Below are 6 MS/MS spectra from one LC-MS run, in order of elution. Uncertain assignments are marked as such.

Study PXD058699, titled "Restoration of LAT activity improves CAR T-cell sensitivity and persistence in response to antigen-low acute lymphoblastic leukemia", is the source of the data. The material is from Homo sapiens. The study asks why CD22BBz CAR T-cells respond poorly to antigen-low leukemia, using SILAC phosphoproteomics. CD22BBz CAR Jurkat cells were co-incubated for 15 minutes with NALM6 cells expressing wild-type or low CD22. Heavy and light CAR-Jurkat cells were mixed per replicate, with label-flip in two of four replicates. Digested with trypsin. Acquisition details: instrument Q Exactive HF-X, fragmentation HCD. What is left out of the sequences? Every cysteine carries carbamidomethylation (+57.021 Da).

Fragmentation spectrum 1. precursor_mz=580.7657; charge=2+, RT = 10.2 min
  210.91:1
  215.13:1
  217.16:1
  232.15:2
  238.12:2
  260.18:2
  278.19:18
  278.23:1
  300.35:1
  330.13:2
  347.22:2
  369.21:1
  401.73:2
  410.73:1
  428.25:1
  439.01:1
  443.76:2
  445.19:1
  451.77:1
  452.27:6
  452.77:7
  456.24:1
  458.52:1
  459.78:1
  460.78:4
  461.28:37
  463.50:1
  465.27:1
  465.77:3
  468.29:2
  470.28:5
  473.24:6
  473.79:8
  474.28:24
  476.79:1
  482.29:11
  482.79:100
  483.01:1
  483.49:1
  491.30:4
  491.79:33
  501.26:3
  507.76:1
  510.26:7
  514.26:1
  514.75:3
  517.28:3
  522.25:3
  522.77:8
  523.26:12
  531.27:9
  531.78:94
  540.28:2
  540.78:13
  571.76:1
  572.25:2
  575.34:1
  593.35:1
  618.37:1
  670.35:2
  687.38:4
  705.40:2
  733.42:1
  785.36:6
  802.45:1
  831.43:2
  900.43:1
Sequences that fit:
1) R(+6)S(ph)HSR(+6)S(ph)PR(+6) [90%]
Bond coverage: 3 of 7; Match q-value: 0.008; Neutral mass: 1159.517 Da; Order not shown by the fragments: R1-S2, H3-R5, P7-R8
Ion assignments: {"232.15": "b2-H3PO4", "260.18": "y2-H2O", "278.19": "y2", "330.13": "b2", "347.22": "y3-H3PO4", "369.21": "b3-H3PO4", "445.19": "y3", "456.24": "b4-H3PO4", "531.78": "prec-H3PO4^2+", "571.76": "prec-H2O^2+", "572.25": "prec-NH3^2+", "618.37": "b5-H3PO4", "733.42": "y6-H3PO4", "785.36": "b6-H3PO4", "900.43": "y7-H3PO4"}

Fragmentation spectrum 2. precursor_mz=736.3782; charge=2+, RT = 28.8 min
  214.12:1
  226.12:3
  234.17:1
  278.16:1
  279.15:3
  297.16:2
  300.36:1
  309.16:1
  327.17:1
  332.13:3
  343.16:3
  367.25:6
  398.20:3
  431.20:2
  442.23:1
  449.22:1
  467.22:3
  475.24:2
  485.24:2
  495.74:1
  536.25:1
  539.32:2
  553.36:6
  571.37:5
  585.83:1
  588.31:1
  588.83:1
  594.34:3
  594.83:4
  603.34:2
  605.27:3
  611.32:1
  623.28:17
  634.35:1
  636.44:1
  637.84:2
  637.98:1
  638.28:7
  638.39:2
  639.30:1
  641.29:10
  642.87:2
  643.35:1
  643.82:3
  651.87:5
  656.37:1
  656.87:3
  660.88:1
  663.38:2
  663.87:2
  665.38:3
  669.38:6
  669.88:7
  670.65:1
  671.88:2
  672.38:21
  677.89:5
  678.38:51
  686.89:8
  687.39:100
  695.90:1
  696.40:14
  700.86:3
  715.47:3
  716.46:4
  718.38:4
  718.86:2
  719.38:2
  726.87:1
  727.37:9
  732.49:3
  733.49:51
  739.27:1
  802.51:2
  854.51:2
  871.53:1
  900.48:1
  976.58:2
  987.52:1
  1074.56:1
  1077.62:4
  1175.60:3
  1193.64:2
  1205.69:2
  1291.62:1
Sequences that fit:
1) APQTSSS(ph)PPPVR(+6)R(+6) [98%]
Bond coverage: 8 of 12; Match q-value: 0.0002; Neutral mass: 1470.742 Da; Order not shown by the fragments: P2-Q3, P9-R12
Ion assignments: {"226.12": "internal-PQ", "279.15": "b3-H2O", "297.16": "b3", "309.16": "internal-PQT-H2O", "327.17": "internal-PQT", "367.25": "y6^2+", "398.20": "b4", "442.23": "y7-NH3^2+", "467.22": "b5-H2O", "485.24": "b5", "539.32": "y10-H3PO4^2+", "553.36": "internal-PPPVR(+6)", "603.34": "y11-H3PO4^2+", "636.44": "y5", "641.29": "b7-H3PO4", "643.82": "y11-NH3^2+", "651.87": "y12-H3PO4^2+", "687.39": "prec-H3PO4^2+", "700.86": "y12^2+", "716.46": "y6-NH3", "727.37": "prec-H2O^2+", "733.49": "y6", "739.27": "b7", "802.51": "y7-H3PO4", "900.48": "y7", "976.58": "y9-H3PO4", "987.52": "y8", "1074.56": "y9", "1077.62": "y10-H3PO4", "1175.60": "y10", "1193.64": "b12-H3PO4", "1205.69": "y11-H3PO4", "1291.62": "b12"}

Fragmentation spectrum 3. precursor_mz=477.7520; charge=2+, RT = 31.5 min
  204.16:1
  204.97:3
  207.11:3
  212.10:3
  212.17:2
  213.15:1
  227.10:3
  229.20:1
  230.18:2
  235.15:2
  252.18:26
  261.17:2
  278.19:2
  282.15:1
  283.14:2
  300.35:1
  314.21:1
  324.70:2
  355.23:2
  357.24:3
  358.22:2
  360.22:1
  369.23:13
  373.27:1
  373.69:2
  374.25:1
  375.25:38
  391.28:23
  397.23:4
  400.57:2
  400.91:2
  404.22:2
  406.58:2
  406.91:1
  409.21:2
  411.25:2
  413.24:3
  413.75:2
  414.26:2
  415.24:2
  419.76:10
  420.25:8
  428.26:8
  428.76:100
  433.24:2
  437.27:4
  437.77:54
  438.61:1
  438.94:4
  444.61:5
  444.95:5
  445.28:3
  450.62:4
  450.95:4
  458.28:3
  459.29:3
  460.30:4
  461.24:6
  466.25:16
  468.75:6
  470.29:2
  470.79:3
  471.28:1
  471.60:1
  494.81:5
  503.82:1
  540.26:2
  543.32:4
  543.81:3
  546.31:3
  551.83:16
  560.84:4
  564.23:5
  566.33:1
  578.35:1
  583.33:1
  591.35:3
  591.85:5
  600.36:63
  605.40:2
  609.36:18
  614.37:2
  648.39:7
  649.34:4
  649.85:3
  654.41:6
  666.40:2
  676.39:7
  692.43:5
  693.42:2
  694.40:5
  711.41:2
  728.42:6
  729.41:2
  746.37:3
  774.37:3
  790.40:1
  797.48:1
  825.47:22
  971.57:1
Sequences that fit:
1) FSR(+6)S(ph)PIR(+6) [80%]
2) something unlisted [20%]
Neutral mass: 953.489 Da
Ion assignments: {"207.11": "a2", "282.15": "b5-H3PO4^2+", "355.23": "y6-H3PO4^2+", "369.23": "a3", "373.27": "y3-H2O", "374.25": "y3-NH3", "391.28": "y3", "397.23": "b3", "404.22": "y6^2+", "428.76": "prec-H3PO4^2+", "460.30": "y4-H3PO4", "466.25": "b4-H3PO4", "468.75": "prec-H2O^2+", "540.26": "y4-H2O", "564.23": "b4", "676.39": "b6-H3PO4", "746.37": "a6", "774.37": "b6", "790.40": "y6-NH3"}

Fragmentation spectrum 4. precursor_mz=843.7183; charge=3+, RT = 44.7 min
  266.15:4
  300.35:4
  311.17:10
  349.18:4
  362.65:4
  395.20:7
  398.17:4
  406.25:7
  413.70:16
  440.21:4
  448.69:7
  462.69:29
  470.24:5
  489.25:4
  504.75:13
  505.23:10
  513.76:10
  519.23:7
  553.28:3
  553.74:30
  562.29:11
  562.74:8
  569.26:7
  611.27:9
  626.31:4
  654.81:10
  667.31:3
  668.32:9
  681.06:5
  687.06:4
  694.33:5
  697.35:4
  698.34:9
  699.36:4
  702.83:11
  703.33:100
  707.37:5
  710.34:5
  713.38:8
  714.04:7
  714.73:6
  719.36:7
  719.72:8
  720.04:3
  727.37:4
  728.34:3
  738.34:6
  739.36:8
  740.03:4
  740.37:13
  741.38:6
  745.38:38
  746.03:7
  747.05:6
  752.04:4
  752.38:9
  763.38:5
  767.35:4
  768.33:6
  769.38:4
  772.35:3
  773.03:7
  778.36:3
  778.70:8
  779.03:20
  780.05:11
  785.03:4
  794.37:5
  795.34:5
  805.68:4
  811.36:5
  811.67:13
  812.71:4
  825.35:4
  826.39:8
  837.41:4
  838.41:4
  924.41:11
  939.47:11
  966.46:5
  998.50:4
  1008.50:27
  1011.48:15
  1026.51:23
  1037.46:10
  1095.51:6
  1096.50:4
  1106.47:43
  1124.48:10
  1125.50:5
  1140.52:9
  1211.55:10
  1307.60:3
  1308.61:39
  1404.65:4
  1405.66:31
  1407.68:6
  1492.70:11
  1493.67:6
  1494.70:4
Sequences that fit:
1) R(+6)EQS(ph)HAEISPPAESGQAVEECK(+4) [99%]
Bond coverage: 14 of 21; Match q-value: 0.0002; Neutral mass: 2528.133 Da; Order not shown by the fragments: R1-H5, S14-Q16, C21-K22
Ion assignments: {"266.15": "internal-PPA", "311.17": "y2", "349.18": "b6-H3PO4^2+", "362.65": "b5^2+", "395.20": "internal-PPAE", "398.17": "b6^2+", "413.70": "b7-H3PO4^2+", "440.21": "y3", "462.69": "b7^2+", "470.24": "b8-H3PO4^2+", "489.25": "b4-H3PO4", "513.76": "b9-H3PO4^2+", "519.23": "b8^2+", "553.74": "b9-H2O^2+", "562.29": "b10-H3PO4^2+", "562.74": "b9^2+", "569.26": "y4", "611.27": "b10^2+", "626.31": "b5-H3PO4", "654.81": "y12^2+", "668.32": "y5", "694.33": "y13-H2O^2+", "697.35": "b6-H3PO4", "703.33": "y13^2+", "738.34": "y14-NH3^2+", "739.36": "y6", "794.37": "y15-H2O^2+", "795.34": "b6", "826.39": "b7-H3PO4", "939.47": "b8-H3PO4", "1011.48": "y9", "1026.51": "b9-H3PO4", "1037.46": "b8", "1106.47": "b9-H2O", "1124.48": "b9", "1140.52": "y10", "1211.55": "y11", "1308.61": "y12", "1405.66": "y13", "1492.70": "y14"}

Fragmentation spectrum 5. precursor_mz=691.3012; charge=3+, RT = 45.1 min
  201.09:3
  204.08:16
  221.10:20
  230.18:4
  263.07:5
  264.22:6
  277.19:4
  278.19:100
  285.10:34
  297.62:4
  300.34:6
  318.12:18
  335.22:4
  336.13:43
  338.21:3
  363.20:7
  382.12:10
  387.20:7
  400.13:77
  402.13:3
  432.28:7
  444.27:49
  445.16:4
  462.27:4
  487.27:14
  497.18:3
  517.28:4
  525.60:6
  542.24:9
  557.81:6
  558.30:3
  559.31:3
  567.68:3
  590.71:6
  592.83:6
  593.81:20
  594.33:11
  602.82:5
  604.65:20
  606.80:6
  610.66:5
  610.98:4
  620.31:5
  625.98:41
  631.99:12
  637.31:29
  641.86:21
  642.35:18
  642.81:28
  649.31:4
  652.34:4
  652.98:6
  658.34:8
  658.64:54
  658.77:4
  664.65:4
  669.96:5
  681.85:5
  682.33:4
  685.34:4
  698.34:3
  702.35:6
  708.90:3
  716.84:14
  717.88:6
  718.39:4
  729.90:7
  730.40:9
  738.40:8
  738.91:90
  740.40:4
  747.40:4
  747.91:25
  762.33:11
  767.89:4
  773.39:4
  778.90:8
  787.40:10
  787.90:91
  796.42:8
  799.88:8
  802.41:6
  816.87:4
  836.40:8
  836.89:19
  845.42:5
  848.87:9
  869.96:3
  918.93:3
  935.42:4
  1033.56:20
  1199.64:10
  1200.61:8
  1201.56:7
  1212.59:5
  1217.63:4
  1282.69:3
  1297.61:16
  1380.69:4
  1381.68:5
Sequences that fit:
1) HM(ox)DPPPAPVQDR(+6)S(ph)PS(ph)PR(+6) [99%]
Bond coverage: 8 of 16; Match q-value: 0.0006; Neutral mass: 2070.882 Da; Order not shown by the fragments: H1-M2, P6-A7, P8-R12, P14-S15, P16-R17
Ion assignments: {"221.10": "b2-CH4SO", "263.07": "internal-M(ox)D", "278.19": "y2", "285.10": "b2", "297.62": "b5^2+", "336.13": "b3-CH4SO", "363.20": "internal-PPPA", "382.12": "b3-H2O", "387.20": "y6-H3PO4^2+", "400.13": "b3", "444.27": "y4-H3PO4", "462.27": "internal-PPAPV", "497.18": "b4", "542.24": "y4", "606.80": "y10-H3PO4^2+", "658.64": "prec-H3PO4^3+", "669.96": "prec-CH4SO^3+", "682.33": "b12^2+", "716.84": "b13-H3PO4^2+", "762.33": "b7", "773.39": "y6-H3PO4", "787.90": "y14-H3PO4^2+", "836.89": "y14^2+", "845.42": "y15-H3PO4^2+", "848.87": "b15-H3PO4^2+", "918.93": "y16-H3PO4^2+", "1212.59": "y10-H3PO4", "1380.69": "y12-H3PO4"}

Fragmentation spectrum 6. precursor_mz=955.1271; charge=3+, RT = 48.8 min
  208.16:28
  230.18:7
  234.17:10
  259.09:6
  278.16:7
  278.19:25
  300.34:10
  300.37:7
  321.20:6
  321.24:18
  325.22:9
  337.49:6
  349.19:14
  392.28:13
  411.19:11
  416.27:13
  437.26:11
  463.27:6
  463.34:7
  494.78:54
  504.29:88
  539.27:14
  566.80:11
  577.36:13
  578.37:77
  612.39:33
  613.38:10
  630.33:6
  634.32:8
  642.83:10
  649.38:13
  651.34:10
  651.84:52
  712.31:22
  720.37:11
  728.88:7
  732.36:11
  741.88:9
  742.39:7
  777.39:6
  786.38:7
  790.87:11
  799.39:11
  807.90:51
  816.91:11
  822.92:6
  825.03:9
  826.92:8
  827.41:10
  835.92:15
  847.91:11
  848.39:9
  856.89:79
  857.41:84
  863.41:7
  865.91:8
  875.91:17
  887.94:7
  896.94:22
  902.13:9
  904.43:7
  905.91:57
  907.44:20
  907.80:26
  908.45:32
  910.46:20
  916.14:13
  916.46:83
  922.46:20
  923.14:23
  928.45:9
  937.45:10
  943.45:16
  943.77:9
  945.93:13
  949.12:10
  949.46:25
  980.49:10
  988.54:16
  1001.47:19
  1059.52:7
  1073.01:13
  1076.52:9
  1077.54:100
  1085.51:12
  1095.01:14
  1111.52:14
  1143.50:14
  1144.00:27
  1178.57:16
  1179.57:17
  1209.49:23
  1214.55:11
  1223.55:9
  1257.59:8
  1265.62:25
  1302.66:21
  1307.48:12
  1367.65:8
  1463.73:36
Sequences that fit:
1) DR(+6)APK(+4)PPTDGSTS(ph)PTSTPSEDQEALGK(+4) [90%]
2) DR(+6)APK(+4)PPTDGST(ph)SPTSTPSEDQEALGK(+4) [5%]
Bond coverage: 14 of 26; Neutral mass: 2862.359 Da; Order not shown by the fragments: D1-R2, P4-K5, P6-T8, G10-S11, T12-S13, P14-T15, S16-T17, S19-D21, Q22-E23, G26-K27
Ion assignments (best match): {"208.16": "y2", "278.16": "b2", "321.20": "a3", "321.24": "y3", "349.19": "b3", "392.28": "y4", "411.19": "internal-PPTD", "437.26": "b8^2+", "463.34": "internal-R(+6)APK(+4)", "494.78": "b9^2+", "539.27": "y10^2+", "566.80": "b11^2+", "578.37": "b5", "649.38": "y6", "651.84": "b13-H3PO4^2+", "732.36": "y14^2+", "790.87": "b15-H2O^2+", "922.46": "prec-H3PO4^3+", "949.12": "prec-H2O^3+", "949.46": "prec-NH3^3+", "980.49": "y9", "988.54": "b9", "1059.52": "y10-H2O", "1077.54": "y10", "1143.50": "y22^2+", "1144.00": "y22^2+ M+1", "1265.62": "y12", "1302.66": "b13-H3PO4", "1463.73": "y14"}